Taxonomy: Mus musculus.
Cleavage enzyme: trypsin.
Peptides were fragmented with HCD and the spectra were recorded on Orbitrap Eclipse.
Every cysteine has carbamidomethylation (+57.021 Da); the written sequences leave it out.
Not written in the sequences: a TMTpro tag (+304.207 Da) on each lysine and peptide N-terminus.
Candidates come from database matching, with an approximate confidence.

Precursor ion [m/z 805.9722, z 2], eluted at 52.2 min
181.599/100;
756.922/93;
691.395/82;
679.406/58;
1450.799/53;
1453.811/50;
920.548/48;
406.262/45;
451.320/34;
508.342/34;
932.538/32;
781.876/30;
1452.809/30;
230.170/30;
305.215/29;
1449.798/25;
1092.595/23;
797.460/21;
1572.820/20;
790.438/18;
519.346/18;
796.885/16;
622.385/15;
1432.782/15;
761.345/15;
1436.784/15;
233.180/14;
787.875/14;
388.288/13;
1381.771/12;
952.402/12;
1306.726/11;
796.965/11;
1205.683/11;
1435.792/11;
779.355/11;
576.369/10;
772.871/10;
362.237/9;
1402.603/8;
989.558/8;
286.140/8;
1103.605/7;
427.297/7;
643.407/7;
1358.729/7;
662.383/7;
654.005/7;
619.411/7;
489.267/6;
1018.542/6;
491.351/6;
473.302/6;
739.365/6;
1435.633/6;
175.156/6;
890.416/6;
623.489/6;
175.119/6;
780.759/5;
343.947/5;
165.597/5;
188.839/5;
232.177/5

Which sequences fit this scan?
1. TLGDLQGNGK | 0.99

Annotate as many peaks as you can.
* 286.140 = int. LGD
* 305.215 = whole tag
* 406.262 = b1
* 451.320 = y1
* 491.351 = a2
* 508.342 = y2
* 519.346 = b2
* 576.369 = b3
* 622.385 = y3
* 662.383 = y4-NH3
* 679.406 = y4
* 691.395 = b4
* 790.438 = y5-NH3
* 796.965 = p-H2O 2+
* 797.460 = p-NH3 2+
* 920.548 = y6
* 932.538 = b6
* 989.558 = b7
* 1018.542 = y7-NH3
* 1092.595 = y8
* 1103.605 = b8
* 1205.683 = y9

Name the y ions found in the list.
y1, y2, y3, y4, y6, y8 and y9.

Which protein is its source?
Selenium-binding protein 2 (Selenbp2, Q63836), residues 151 to 160 (not unique: other genes encoding it, 1).

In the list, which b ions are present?
b1, b2, b3, b4, b6, b7 and b8.

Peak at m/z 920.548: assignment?
What appears at m/z 920.548 is y6, namely the last 6 residues (LQGNGK), charge 1+.